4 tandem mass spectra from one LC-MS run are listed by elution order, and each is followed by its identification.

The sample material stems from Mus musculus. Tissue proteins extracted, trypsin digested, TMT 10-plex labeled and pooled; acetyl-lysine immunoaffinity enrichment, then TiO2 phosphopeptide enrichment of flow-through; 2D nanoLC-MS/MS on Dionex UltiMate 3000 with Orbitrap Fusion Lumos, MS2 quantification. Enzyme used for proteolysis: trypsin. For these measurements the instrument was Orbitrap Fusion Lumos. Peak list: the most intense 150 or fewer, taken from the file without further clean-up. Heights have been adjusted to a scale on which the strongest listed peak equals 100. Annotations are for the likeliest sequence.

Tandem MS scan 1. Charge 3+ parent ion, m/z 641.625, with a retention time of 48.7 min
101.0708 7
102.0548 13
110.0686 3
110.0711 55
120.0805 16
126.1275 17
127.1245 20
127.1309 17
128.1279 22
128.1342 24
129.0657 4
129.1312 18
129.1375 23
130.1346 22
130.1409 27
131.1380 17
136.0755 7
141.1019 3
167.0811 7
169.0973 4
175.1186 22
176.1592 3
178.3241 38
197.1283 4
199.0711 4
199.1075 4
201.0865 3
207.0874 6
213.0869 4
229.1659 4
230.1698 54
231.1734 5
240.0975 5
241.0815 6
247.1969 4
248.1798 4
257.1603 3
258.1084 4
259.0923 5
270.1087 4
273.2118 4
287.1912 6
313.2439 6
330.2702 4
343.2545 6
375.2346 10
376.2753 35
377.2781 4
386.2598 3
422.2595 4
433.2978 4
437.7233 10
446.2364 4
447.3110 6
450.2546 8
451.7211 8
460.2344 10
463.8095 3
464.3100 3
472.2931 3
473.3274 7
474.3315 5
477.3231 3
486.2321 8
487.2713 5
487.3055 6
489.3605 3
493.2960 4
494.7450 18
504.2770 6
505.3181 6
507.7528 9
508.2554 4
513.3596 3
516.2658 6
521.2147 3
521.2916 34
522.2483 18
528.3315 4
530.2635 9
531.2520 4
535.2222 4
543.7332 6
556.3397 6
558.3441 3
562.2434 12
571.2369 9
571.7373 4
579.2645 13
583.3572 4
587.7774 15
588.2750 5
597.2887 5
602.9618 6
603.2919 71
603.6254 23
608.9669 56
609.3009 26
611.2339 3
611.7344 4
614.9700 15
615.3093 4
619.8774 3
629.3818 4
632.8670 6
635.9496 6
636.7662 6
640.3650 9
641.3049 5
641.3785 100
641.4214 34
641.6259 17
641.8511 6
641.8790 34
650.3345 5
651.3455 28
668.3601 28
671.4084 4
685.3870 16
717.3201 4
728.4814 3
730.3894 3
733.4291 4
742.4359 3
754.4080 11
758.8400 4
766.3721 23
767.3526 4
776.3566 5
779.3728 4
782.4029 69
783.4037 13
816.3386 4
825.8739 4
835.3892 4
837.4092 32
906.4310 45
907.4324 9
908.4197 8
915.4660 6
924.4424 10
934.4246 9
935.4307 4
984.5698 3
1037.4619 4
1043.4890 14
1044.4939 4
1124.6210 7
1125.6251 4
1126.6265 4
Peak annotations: 175.12 [y1] | 375.23 [y3] | 504.28 [y4] | 651.35 [y5] | 766.37 [y6] | 837.41 [y7] | 571.24 [y9^2] | 287.19 [b1] | 450.25 [b2] | 521.29 [b3] | 668.36 [b4] | 782.40 [b5] | 460.23 [b6^2] | 543.73 [b7^2] | 636.77 [b9^2] | 257.16 [y2-NH3] | 906.43 [y8-H3PO4] | 1043.49 [y9-H3PO4] | 522.25 [y9-H3PO4^2] | 579.26 [y10-H3PO4^2] | 451.72 [b6-NH3^2] | 494.75 [b7-H3PO4^2] | 535.22 [b7-NH3^2] | 530.26 [b8-H3PO4^2] | 587.78 [b9-H3PO4^2] | 776.36 [b12-H3PO4^2] | 816.34 [b12-H2O^2] | 422.26 [a2] | 493.30 [a3] | 640.37 [a4] | 754.41 [a5] | 608.97 [p-H3PO4^3] | 635.95 [p-NH3^3] | 641.63 [p^3] | 102.05 [immonium E] | 110.07 [immonium H] | 120.08 [immonium F] | 136.08 [immonium Y] | 230.17 [whole tag] | 126.13 [tag reporter] | 127.12 [tag reporter] | 127.13 [tag reporter] | 128.13 [tag reporter] | 128.13 [tag reporter] | 129.13 [tag reporter] | 129.14 [tag reporter] | 130.13 [tag reporter] | 130.14 [tag reporter] | 131.14 [tag reporter] | 231.17 [whole tag iso1] | 571.74 [y9^2 iso1] | 588.28 [b9-H3PO4^2 iso1] | 609.30 [p-H3PO4^3 iso1] | 783.40 [b5 iso1] | 907.43 [y8-H3PO4 iso1] | 1044.49 [y9-H3PO4 iso1]
ID: [TMT6plex]-GYAFNHS[Phospho]ADFETVR
Confidence: confident
Molecular formula: C80[13C]4H121N21[15N]O28P | Calculated mass: 1921.8563 Da

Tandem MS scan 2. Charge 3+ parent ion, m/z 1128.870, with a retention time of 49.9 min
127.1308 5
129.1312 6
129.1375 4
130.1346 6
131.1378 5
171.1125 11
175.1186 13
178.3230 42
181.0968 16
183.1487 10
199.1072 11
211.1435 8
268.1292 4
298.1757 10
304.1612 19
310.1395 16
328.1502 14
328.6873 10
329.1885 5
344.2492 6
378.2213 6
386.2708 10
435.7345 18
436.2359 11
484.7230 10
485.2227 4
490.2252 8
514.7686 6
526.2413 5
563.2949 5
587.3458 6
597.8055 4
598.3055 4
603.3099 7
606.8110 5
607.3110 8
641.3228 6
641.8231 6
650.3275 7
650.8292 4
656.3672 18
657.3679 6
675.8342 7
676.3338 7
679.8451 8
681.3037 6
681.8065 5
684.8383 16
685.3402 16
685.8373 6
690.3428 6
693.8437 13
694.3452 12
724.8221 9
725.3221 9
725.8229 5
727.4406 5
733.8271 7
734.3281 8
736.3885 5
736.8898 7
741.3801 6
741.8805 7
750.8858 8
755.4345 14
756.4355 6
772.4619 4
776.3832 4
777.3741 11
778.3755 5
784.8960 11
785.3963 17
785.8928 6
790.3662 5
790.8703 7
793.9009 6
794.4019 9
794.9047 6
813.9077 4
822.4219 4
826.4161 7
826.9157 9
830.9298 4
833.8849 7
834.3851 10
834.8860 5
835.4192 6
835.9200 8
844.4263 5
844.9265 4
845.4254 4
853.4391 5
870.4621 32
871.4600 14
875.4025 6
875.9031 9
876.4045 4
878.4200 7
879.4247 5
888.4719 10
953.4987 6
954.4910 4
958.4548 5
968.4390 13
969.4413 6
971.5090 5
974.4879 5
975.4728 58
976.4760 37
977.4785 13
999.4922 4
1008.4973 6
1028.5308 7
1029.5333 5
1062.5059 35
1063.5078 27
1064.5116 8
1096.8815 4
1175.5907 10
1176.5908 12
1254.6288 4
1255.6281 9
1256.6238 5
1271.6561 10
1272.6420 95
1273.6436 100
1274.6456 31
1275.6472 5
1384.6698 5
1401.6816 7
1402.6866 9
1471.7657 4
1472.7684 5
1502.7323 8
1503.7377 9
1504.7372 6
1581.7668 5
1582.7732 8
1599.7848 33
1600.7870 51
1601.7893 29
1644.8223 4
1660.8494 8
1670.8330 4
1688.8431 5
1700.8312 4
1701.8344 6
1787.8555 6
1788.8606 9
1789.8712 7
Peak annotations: 175.12 [y1] | 304.16 [y2] | 490.23 [y4] | 603.31 [y5] | 690.34 [y6] | 777.37 [y7] | 878.42 [y8] | 975.47 [y9] | 1062.51 [y10] | 1175.59 [y11] | 1272.64 [y12] | 1401.68 [y13] | 1502.73 [y14] | 1599.78 [y15] | 1700.83 [y16] | 1787.86 [y17] | 386.27 [b1] | 587.35 [b3] | 968.44 [b6] | 484.72 [b6^2] | 958.45 [y9-NH3] | 1254.63 [y12-H2O] | 1384.67 [y13-NH3] | 1581.77 [y15-H2O] | 656.37 [b4-H3PO4] | 328.69 [b4-H3PO4^2] | 755.43 [b5-H3PO4] | 378.22 [b5-H3PO4^2] | 870.46 [b6-H3PO4] | 435.73 [b6-H3PO4^2] | 971.51 [b7-H3PO4] | 526.24 [b7-H2O^2] | 1028.53 [b8-H3PO4] | 514.77 [b8-H3PO4^2] | 563.29 [b9-H3PO4^2] | 606.81 [b10-H3PO4^2] | 650.33 [b11-H3PO4^2] | 693.84 [b12-H3PO4^2] | 733.83 [b12-H2O^2] | 790.37 [b13-H2O^2] | 793.90 [b14-H3PO4^2] | 833.88 [b14-H2O^2] | 844.43 [b15-H3PO4^2] | 171.11 [int. LG] | 181.10 [int. TP-H2O] | 183.15 [int. PL-CO] | 199.11 [int. TP] | 211.14 [int. PL] | 298.18 [int. PLS] | 310.14 [int. PTE-H2O] | 328.15 [int. PTE] | 127.13 [tag reporter] | 129.13 [tag reporter] | 129.14 [tag reporter] | 130.13 [tag reporter] | 131.14 [tag reporter] | 329.19 [b4-H3PO4^2 iso1] | 436.24 [b6-H3PO4^2 iso1] | 485.22 [b6^2 iso1] | 650.83 [b11-H3PO4^2 iso1] | 657.37 [b4-H3PO4 iso1] | 694.35 [b12-H3PO4^2 iso1] | 734.33 [b12-H2O^2 iso1] | 756.44 [b5-H3PO4 iso1] | 778.38 [y7 iso1] | 790.87 [b13-H2O^2 iso1] | 794.40 [b14-H3PO4^2 iso1] | 794.90 [b14-H3PO4^2 iso2] | 834.39 [b14-H2O^2 iso1] | 834.89 [b14-H2O^2 iso2] | 844.93 [b15-H3PO4^2 iso1] | 845.43 [b15-H3PO4^2 iso2] | 871.46 [b6-H3PO4 iso1] | 879.42 [y8 iso1] | 969.44 [b6 iso1] | 976.48 [y9 iso1] | 977.48 [y9 iso2] | 1029.53 [b8-H3PO4 iso1] | 1063.51 [y10 iso1] | 1064.51 [y10 iso2] | 1176.59 [y11 iso1] | 1273.64 [y12 iso1] | 1274.65 [y12 iso2] | 1275.65 [y12 iso3] | 1402.69 [y13 iso1] | 1503.74 [y14 iso1] | 1504.74 [y14 iso2] | 1582.77 [y15-H2O iso1] | 1600.79 [y15 iso1] | 1601.79 [y15 iso2] | 1701.83 [y16 iso1] | 1788.86 [y17 iso1] | 1789.87 [y17 iso2]
ID: [TMT6plex]-RSNS[Phospho]VDTGPSSSLSTPTEPLSPTSSLGEER
Confidence: fairly confident
Alternatives: [TMT6plex]-RS[Phospho]NSVDTGPSSSLSTPTEPLSPTSSLGEER [doubtful]
The fragments leave the site open.
Molecular formula: C133[13C]4H228N38[15N]O58P | Calculated mass: 3383.5933 Da | Protein: Glycogen [starch] synthase, muscle (Gys1, Q9Z1E4)

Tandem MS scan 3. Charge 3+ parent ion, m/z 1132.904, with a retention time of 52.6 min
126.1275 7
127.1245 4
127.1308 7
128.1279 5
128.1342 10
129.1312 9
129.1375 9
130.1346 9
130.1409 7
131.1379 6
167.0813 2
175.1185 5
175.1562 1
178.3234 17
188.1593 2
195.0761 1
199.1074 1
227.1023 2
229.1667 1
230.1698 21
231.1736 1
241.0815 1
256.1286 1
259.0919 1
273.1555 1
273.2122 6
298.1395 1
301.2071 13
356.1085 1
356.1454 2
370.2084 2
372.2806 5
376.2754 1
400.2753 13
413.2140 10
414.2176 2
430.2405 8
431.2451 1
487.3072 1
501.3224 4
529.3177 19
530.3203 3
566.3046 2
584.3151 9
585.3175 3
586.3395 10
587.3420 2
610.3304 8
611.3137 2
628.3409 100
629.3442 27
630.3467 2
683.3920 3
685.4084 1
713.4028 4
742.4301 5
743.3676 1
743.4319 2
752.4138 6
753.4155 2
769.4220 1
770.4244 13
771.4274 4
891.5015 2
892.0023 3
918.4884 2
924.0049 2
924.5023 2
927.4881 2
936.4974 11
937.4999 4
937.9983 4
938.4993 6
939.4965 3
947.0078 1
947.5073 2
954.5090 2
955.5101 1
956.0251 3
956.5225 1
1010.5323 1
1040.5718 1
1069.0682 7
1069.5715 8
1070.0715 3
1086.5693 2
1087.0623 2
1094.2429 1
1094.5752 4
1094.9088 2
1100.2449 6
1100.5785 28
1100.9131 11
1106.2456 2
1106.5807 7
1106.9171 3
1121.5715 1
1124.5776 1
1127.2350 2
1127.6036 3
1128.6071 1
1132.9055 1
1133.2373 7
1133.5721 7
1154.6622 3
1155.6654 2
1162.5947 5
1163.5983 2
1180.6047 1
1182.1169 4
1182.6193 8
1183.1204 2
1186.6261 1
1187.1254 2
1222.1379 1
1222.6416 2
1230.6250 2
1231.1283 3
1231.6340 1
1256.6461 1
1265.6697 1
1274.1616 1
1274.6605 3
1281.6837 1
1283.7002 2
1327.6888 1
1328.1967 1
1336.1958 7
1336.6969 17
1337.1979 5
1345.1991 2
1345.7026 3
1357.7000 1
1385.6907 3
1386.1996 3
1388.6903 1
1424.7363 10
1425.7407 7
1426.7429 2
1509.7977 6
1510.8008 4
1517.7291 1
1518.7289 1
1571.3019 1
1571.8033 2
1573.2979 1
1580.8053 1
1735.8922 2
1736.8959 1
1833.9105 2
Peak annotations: 175.12 [y1] | 430.24 [y4] | 628.34 [y6] | 743.37 [y7] | 927.49 [y9] | 1040.57 [y10] | 1127.60 [y11] | 1256.65 [y12] | 1424.74 [y14] | 891.50 [y15^2] | 956.03 [y16^2] | 1069.07 [y18^2] | 1182.12 [y20^2] | 301.21 [b1] | 400.28 [b2] | 529.32 [b3] | 586.34 [b4] | 683.39 [b5] | 770.42 [b6] | 413.21 [y4-NH3] | 610.33 [y6-H2O] | 611.31 [y6-NH3] | 947.01 [y16-H2O^2] | 947.51 [y16-NH3^2] | 1124.58 [y19-H2O^2] | 752.41 [b6-H2O] | 936.50 [b8-H3PO4] | 1162.59 [b10-H3PO4] | 1388.69 [b12-H3PO4] | 1517.73 [b13-H3PO4] | 1086.57 [b17-H3PO4^2] | 1186.63 [b19-H3PO4^2] | 1222.14 [b20-H3PO4^2] | 1336.20 [b22-H3PO4^2] | 273.21 [a1] | 372.28 [a2] | 501.32 [a3] | 742.43 [a6] | 1100.24 [p-H3PO4^3] | 1127.24 [p-NH3^3] | 1132.91 [p^3] | 199.11 [int. PT] | 227.10 [int. PE] | 241.08 [int. EE-H2O] | 256.13 [int. TPG] | 259.09 [int. EE] | 298.14 [int. PAE] | 356.15 [int. EPE] | 487.31 [int. EK[TMT6plex]] | 713.40 [int. PEEK[TMT6plex]] | 939.50 [int. PEPEEK[TMT6plex]] | 230.17 [whole tag] | 126.13 [tag reporter] | 127.12 [tag reporter] | 127.13 [tag reporter] | 128.13 [tag reporter] | 128.13 [tag reporter] | 129.13 [tag reporter] | 129.14 [tag reporter] | 130.13 [tag reporter] | 130.14 [tag reporter] | 131.14 [tag reporter] | 231.17 [whole tag iso1] | 414.22 [y4-NH3 iso1] | 431.25 [y4 iso1] | 530.32 [b3 iso1] | 587.34 [b4 iso1] | 629.34 [y6 iso1] | 630.35 [y6 iso2] | 743.43 [a6 iso1] | 753.42 [b6-H2O iso1] | 771.43 [b6 iso1] | 892.00 [y15^2 iso1] | 937.50 [b8-H3PO4 iso1] | 956.52 [y16^2 iso1] | 1069.57 [y18^2 iso1] | 1070.07 [y18^2 iso2] | 1087.06 [b17-H3PO4^2 iso1] | 1128.61 [y11 iso1] | 1163.60 [b10-H3PO4 iso1] | 1182.62 [y20^2 iso1] | 1183.12 [y20^2 iso2] | 1187.13 [b19-H3PO4^2 iso1] | 1222.64 [b20-H3PO4^2 iso1] | 1336.70 [b22-H3PO4^2 iso1] | 1337.20 [b22-H3PO4^2 iso2] | 1425.74 [y14 iso1] | 1426.74 [y14 iso2] | 1518.73 [b13-H3PO4 iso1]
ID: [TMT6plex]-AVEGPSPS[Phospho]PEPEEK[TMT6plex]PAESLAIDPTPGTR
Confidence: fairly confident
Alternatives: [TMT6plex]-AVEGPS[Phospho]PSPEPEEK[TMT6plex]PAESLAIDPTPGTR [doubtful]
The fragments leave the site open.
Molecular formula: C139[13C]8H237N34[15N]2O53P | Calculated mass: 3395.6903 Da | Protein: Ras-responsive element-binding protein 1 (Rreb1, Q3UH06)

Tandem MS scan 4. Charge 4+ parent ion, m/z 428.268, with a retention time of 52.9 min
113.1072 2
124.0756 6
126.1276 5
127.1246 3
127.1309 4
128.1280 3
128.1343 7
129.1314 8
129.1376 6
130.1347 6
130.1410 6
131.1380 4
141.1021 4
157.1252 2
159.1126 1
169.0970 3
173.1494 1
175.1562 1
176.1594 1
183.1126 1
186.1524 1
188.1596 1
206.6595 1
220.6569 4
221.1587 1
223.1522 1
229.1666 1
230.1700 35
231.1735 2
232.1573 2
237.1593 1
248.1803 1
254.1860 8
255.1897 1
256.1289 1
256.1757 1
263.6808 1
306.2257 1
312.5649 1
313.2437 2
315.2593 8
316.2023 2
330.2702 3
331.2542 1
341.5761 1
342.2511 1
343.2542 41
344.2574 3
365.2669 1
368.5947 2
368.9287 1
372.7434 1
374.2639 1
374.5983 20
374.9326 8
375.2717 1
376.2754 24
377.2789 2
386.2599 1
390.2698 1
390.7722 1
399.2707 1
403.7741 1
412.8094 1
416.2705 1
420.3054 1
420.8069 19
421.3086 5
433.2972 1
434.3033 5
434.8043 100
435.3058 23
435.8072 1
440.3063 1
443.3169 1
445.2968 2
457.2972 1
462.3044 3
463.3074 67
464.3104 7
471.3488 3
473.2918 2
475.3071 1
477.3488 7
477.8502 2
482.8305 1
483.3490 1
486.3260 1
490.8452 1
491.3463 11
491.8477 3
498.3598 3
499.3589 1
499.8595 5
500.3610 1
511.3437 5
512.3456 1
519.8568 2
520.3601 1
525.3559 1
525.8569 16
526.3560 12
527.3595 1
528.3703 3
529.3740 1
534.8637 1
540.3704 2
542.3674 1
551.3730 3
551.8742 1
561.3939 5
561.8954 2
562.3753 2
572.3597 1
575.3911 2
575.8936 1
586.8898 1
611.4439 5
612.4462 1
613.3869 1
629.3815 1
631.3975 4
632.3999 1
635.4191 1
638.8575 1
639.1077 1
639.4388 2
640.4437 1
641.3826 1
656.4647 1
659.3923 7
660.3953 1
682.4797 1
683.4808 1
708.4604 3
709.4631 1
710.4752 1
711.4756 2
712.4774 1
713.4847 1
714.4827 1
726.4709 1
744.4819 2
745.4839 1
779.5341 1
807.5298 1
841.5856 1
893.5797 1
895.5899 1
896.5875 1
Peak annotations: 376.28 [y1] | 463.31 [y2] | 232.16 [y2^2] | 562.38 [y3] | 343.25 [b1] | 440.31 [b2] | 511.34 [b3] | 434.80 [b4^2] | 491.35 [b5^2] | 445.30 [y2-H2O] | 223.15 [y2-H2O^2] | 631.40 [y4-H3PO4] | 316.20 [y4-H3PO4^2] | 744.48 [y5-H3PO4] | 372.74 [y5-H3PO4^2] | 551.37 [y6-H3PO4^2] | 586.89 [y7-H3PO4^2] | 635.42 [y8-H3PO4^2] | 482.83 [b5-NH3^2] | 525.86 [b6-H3PO4^2] | 575.39 [b7-H3PO4^2] | 315.26 [a1] | 483.35 [a3] | 403.77 [p-H3PO4^4] | 141.10 [int. PA-CO] | 169.10 [int. PA] | 471.35 [int. K[TMT6plex]L] | 526.36 [int. PAK[TMT6plex]] | 639.44 [int. PAK[TMT6plex]L] | 230.17 [whole tag] | 126.13 [tag reporter] | 127.12 [tag reporter] | 127.13 [tag reporter] | 128.13 [tag reporter] | 128.13 [tag reporter] | 129.13 [tag reporter] | 129.14 [tag reporter] | 130.13 [tag reporter] | 130.14 [tag reporter] | 131.14 [tag reporter] | 231.17 [whole tag iso1] | 344.26 [b1 iso1] | 377.28 [y1 iso1] | 435.31 [b4^2 iso1] | 435.81 [b4^2 iso2] | 464.31 [y2 iso1] | 491.85 [b5^2 iso1] | 512.35 [b3 iso1] | 527.36 [int. PAK[TMT6plex] iso1] | 551.87 [y6-H3PO4^2 iso1] | 575.89 [b7-H3PO4^2 iso1] | 632.40 [y4-H3PO4 iso1] | 640.44 [int. PAK[TMT6plex]L iso1] | 745.48 [y5-H3PO4 iso1]
ID: [TMT6plex]-LPAK[TMT6plex]LS[Phospho]VSK[TMT6plex]
Confidence: confident
Molecular formula: C67[13C]12H140N14[15N]3O21P | Calculated mass: 1709.0461 Da | Protein: Caveolae-associated protein 1 (Cavin1, O54724)